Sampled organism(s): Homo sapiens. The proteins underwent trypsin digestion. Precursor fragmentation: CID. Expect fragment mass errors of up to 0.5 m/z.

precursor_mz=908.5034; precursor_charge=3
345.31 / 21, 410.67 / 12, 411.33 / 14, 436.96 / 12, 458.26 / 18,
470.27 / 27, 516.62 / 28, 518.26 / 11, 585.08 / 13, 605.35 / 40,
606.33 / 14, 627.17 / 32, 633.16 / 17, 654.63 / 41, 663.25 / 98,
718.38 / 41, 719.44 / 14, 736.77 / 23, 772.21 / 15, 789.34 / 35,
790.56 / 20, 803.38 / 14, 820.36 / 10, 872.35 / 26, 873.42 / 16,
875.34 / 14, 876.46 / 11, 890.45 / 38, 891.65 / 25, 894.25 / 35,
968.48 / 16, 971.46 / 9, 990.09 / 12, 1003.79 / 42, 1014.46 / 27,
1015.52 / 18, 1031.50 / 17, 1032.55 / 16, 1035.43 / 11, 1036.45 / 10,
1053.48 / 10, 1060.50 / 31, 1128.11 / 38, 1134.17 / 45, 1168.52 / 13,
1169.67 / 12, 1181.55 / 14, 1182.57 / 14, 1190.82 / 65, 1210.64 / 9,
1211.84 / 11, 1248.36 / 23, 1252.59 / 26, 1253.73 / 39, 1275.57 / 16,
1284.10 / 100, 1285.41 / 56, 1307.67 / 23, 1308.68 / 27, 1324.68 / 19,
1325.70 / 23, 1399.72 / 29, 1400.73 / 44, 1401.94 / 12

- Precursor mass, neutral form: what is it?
  In daltons, 2722.488, from (m/z − 1.00728) × 3.

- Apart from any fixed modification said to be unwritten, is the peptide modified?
  Yes, a TMT 6/10/11-plex tag on the N-terminus.

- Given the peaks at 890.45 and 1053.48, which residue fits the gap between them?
  Observed difference: 163.03. Matching residue: tyrosine (Y). Residue mass: 163.06.

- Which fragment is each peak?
  470.27: y4; 820.36: y7 +PPR; 410.67: y7 2+; 1031.50: y9 +PN; 1324.68: y12 +PPV; 663.25: y12 2+; 772.21: y14 2+ +AF; 968.48: y17 2+ +TYQ; 1003.79: y18 2+ +A; 1060.50: y19 2+ +I; 458.26: b2 +(+229.16)-DL; 605.35: b3 +F; 718.38: b4 +I; 789.34: b5 +A; 890.45: b6 +T; 1053.48: b7 +Y; 1181.55: b8 +Q; 1252.59: b9 +A; 1399.72: b10 +F; 1128.11: b18 2+; 803.38: y7-NH3; 1014.46: y9-NH3; 1210.64: y11-NH3; 1307.67: y12-NH3; 1035.43: b7-H2O; 606.33: b3 M+1; 719.44: b4 M+1; 1015.52: y9-NH3 M+1

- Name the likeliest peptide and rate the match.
  (+229.16)-DLFIATYQAFPPVPNPPRPPTR
Estimated confidence: 99%
Close rivals: n/a